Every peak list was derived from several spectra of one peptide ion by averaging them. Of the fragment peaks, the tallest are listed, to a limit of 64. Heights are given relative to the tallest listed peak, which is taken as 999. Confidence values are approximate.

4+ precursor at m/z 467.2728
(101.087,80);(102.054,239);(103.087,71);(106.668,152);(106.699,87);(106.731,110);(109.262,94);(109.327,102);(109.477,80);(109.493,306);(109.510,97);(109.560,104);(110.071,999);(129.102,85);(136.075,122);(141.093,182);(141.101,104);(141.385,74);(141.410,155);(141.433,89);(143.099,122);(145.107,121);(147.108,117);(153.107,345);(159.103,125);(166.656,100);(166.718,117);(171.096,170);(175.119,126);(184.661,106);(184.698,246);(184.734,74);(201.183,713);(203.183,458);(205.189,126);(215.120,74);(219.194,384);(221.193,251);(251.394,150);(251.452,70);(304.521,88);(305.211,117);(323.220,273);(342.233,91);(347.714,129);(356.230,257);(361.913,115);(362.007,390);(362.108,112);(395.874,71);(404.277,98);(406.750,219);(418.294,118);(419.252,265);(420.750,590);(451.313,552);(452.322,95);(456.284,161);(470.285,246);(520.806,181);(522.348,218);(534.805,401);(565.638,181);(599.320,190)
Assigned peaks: {"451.313": "y1 +K[iTRAQ8plex]", "522.348": "y2 +A", "418.294": "b1 +[iTRAQ8plex]-L", "356.230": "b3++ +RH", "420.750": "b4++ +E", "470.285": "b5++ +V", "534.805": "b6++ +E", "599.320": "b7++ +E", "347.714": "b3-NH3++", "102.054": "imm. E", "110.071": "imm. H", "305.211": "cleaved tag", "452.322": "y1 iso1"}
Best match: [iTRAQ8plex]-LRHEVEEFAK[iTRAQ8plex]
Assignment confidence: 0.99
Mods: an iTRAQ 8-plex tag on the N-terminus and an iTRAQ 8-plex tag on K10
Elemental formula: C70[13C]14H136N22[15N]2O23
Theoretical neutral mass: 1865.0621 Da
Cleavages seen: 8 of 9
Residues whose order the peaks leave open: R2-H3

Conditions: The origin of the sample is Arabidopsis thaliana. The spectra were recorded with HCD fragmentation.